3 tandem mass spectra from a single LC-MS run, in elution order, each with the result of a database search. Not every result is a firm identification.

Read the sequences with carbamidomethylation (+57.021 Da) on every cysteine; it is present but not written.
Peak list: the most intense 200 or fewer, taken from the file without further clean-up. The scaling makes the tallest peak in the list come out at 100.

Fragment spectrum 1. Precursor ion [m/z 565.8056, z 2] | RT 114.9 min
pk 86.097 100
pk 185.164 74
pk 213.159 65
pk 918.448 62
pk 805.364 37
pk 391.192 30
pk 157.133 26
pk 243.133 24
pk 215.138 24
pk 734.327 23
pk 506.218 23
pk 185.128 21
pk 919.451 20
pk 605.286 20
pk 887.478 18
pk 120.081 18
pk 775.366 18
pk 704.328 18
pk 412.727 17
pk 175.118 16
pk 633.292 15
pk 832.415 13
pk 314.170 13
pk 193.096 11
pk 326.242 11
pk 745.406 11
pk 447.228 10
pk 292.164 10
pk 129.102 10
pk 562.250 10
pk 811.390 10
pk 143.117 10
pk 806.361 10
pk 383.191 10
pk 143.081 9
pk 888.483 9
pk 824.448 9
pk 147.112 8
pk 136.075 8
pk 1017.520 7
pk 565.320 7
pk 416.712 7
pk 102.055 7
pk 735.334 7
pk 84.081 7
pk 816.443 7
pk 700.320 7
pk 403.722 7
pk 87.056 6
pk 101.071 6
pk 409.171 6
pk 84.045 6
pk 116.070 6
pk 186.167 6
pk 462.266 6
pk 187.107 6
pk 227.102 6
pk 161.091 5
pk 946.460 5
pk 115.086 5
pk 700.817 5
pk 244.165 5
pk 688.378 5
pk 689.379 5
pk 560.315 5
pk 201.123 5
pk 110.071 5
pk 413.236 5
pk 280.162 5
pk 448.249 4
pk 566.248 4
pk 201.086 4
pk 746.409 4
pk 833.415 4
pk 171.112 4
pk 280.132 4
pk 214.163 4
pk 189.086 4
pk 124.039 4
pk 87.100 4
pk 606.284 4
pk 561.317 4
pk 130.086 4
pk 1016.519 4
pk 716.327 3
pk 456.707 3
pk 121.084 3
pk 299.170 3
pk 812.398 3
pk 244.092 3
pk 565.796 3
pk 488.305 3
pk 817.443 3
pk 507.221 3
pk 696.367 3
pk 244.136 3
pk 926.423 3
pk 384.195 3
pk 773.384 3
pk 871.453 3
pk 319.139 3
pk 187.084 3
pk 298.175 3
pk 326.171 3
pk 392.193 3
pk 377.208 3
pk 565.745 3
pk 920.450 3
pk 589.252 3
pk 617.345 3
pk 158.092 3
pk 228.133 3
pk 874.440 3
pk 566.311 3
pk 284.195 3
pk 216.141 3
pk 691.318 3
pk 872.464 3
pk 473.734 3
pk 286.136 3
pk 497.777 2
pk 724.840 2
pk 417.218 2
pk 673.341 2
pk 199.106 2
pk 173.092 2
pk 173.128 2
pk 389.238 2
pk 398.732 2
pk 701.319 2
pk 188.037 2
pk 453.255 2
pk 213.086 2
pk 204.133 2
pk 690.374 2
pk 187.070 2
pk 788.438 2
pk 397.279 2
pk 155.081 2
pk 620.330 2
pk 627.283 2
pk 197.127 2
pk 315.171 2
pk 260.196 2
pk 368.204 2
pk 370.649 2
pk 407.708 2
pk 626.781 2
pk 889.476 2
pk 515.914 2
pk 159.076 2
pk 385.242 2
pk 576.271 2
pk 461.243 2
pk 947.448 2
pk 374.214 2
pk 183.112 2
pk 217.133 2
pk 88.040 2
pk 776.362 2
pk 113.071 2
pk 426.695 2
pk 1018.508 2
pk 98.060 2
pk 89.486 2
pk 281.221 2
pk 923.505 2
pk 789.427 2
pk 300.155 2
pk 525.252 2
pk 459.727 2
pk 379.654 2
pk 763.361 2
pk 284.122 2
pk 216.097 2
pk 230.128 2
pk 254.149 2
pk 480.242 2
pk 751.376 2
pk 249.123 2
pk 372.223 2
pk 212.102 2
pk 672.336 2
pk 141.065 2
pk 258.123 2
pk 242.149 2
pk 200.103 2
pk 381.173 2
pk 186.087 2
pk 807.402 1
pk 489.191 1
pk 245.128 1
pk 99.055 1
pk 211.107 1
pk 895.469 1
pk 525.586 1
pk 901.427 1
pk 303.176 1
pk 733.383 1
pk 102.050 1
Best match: unassigned
Neutral mass: 1129.597 Da

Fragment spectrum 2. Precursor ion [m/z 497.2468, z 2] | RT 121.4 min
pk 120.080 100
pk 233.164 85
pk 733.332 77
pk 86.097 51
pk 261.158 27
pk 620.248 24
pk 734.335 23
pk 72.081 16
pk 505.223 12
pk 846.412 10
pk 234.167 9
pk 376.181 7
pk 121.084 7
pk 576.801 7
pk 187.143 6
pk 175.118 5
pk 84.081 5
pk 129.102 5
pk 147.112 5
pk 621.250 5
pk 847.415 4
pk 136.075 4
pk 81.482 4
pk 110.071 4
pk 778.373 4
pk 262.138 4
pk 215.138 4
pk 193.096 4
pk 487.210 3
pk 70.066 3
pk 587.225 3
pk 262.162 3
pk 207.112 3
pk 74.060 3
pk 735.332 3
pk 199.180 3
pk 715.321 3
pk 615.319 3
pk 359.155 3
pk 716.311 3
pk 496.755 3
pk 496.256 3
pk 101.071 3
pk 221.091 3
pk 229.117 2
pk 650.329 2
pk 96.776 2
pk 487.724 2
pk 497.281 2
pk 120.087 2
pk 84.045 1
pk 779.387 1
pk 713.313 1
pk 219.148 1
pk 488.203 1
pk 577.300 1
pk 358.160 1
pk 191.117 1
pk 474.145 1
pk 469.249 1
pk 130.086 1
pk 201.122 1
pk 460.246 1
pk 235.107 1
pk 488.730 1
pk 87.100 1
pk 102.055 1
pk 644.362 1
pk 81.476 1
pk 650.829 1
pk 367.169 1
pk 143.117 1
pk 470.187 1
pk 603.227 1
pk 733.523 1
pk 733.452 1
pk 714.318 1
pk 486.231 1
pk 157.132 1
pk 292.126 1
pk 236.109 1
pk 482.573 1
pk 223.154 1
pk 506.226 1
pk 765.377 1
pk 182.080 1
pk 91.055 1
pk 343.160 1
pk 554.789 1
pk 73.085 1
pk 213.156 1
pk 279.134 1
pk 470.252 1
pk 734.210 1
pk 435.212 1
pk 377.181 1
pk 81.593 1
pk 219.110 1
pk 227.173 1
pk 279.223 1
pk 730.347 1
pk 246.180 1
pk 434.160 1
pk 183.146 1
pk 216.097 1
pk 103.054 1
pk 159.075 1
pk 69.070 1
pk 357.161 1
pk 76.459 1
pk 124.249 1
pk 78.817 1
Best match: FLLDENDK (99%)
Theoretical neutral mass: 992.4815 Da
Share of listed intensity explained: 74%
Bond coverage: 7 of 7
Neutral mass: 992.479 Da
Residues whose order the peaks leave open: none
Fragment assignments: 84.045 immonium E-H2O, 84.081 immonium K-NH3, 86.097 immonium L/I, 87.100 immonium L/I M+1, 102.055 immonium E, 120.080 immonium F, 121.084 immonium F M+1, 129.102 y1-H2O+, 130.086 y1-NH3+, 147.112 y1+, 199.180 int LL-CO, 201.122 int LD-CO, 227.173 int LL, 229.117 int LD, 233.164 a2+, 234.167 a2+ M+1, 261.158 b2+, 262.138 y2+, 262.162 b2+ M+1, 358.160 int LDE, 359.155 y3-NH3+, 367.169 y6++, 376.181 y3+, 377.181 y3+ M+1, 474.145 int DEND, 487.210 y4-H2O+, 505.223 y4+, 506.226 y4+ M+1, 603.227 y5-NH3+, 620.248 y5+, 621.250 y5+ M+1, 715.321 b6-NH3+, 716.311 y6-NH3+, 733.332 y6+, 846.412 y7+, 847.415 y7+ M+1

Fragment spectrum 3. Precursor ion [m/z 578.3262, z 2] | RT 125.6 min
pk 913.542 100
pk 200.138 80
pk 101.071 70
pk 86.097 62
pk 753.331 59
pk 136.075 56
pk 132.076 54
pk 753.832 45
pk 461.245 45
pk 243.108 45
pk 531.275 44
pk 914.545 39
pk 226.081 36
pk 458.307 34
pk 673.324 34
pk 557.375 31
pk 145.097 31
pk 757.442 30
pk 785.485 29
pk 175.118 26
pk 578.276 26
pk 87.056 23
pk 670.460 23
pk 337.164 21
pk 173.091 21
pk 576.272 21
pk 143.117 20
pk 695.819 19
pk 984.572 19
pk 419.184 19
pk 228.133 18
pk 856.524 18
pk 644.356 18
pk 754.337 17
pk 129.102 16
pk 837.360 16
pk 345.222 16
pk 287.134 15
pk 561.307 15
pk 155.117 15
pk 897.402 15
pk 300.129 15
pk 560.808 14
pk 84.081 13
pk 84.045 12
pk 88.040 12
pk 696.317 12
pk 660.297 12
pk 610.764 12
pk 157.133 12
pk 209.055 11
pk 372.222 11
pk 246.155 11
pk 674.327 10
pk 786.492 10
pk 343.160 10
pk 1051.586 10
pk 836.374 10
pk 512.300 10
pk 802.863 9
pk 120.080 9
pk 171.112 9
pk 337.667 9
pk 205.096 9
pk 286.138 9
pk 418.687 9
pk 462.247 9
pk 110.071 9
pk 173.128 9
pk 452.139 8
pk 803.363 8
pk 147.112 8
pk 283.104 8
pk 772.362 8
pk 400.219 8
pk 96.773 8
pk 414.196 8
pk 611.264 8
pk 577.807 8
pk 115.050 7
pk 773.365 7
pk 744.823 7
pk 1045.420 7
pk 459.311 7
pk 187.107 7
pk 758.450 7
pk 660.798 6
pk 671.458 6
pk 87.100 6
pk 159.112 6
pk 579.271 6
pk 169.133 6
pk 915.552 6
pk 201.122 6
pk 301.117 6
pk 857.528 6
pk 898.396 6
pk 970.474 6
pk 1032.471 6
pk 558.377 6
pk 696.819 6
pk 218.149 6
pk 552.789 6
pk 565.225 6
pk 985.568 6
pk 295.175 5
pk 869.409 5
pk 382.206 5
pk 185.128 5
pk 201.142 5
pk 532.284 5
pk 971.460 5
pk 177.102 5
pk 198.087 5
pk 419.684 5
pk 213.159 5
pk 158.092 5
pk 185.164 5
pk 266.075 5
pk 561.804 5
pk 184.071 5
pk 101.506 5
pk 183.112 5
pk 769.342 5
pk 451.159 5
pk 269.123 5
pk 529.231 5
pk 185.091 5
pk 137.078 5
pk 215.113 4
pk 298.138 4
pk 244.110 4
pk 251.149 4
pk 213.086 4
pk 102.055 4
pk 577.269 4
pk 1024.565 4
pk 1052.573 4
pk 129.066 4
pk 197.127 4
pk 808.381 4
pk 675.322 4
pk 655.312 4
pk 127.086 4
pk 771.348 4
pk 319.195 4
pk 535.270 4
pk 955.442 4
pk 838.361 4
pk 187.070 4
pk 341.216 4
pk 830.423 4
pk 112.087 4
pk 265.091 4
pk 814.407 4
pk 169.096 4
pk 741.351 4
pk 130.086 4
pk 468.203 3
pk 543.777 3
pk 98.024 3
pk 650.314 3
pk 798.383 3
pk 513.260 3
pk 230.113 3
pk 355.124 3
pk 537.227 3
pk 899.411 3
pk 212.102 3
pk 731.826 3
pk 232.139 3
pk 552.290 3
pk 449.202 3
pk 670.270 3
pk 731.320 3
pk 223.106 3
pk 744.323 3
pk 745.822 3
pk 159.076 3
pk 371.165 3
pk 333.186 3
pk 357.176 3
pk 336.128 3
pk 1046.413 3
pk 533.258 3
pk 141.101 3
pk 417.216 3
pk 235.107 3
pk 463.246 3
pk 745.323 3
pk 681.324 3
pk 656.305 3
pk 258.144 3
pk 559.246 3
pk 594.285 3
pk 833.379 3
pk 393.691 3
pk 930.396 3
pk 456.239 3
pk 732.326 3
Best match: unassigned
Neutral mass: 1154.638 Da

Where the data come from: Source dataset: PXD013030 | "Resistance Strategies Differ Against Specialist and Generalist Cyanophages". The sample: organism: Synechococcus; treatment: cyanophage infection. Cleaved with trypsin. Acquisition: HCD on Q Exactive.